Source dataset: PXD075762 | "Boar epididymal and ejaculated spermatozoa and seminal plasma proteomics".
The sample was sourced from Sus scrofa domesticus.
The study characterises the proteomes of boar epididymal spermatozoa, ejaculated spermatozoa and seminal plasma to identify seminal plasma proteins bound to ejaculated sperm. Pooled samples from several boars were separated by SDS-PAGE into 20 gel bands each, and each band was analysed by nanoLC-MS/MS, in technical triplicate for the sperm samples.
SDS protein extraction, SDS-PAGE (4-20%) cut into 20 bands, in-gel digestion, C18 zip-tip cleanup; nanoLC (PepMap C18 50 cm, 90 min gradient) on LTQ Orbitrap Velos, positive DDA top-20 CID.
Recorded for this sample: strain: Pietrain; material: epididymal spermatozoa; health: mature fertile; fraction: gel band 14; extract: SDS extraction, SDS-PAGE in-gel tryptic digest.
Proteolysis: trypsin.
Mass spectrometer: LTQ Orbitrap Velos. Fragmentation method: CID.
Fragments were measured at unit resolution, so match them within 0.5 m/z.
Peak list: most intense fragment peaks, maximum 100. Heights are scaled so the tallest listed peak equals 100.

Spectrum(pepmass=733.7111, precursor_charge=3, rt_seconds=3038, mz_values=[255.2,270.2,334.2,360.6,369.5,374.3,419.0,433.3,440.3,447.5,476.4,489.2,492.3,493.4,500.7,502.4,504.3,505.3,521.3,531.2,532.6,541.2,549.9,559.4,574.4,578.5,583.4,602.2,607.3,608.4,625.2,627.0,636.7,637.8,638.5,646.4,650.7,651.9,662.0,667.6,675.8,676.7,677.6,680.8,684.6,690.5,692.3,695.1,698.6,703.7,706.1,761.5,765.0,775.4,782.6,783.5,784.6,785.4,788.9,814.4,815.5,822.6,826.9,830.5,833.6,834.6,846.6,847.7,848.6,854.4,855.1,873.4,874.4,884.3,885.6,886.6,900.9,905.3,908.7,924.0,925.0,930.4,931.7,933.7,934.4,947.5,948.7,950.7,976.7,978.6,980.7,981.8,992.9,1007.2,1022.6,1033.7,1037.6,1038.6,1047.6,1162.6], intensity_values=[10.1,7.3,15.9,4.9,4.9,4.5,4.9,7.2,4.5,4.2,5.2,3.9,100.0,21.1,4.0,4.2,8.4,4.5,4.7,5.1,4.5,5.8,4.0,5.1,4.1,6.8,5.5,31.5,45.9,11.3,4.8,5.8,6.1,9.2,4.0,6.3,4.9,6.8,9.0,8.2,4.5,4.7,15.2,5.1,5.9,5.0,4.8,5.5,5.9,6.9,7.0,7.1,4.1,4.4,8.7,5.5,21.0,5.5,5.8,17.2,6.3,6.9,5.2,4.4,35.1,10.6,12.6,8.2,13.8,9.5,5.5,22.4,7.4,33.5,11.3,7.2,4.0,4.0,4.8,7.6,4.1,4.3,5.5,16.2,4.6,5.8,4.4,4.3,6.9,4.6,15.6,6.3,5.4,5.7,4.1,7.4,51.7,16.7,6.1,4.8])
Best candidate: DAM(+15.99)VAKVDTSKGFLIDGYPR
Assignment confidence: confident
Mods: oxidation on M3
Chemical formula: C97H155N25O31S
Theoretical neutral mass: 2198.1042 Da
Precursor neutral mass: 2198.111 Da
Explained peaks:
y2-NH3	255.2
b3	334.2
b4	433.3
y4	492.3
y4 isotope	493.4
b5	504.3
y5	607.3
y5 isotope	608.4
y12(2+)	677.6
y14(2+)	784.6
y7	833.6
y7 isotope	834.6
b8	846.6
b8 isotope	847.7
y15(2+)	848.6
b16(2+)	854.4
y16(2+)	884.3
y17(2+)	933.7
b9	947.5
y8	980.7
y8 isotope	981.8
y18(2+)	1007.2
y9	1037.6
y9 isotope	1038.6
b11	1162.6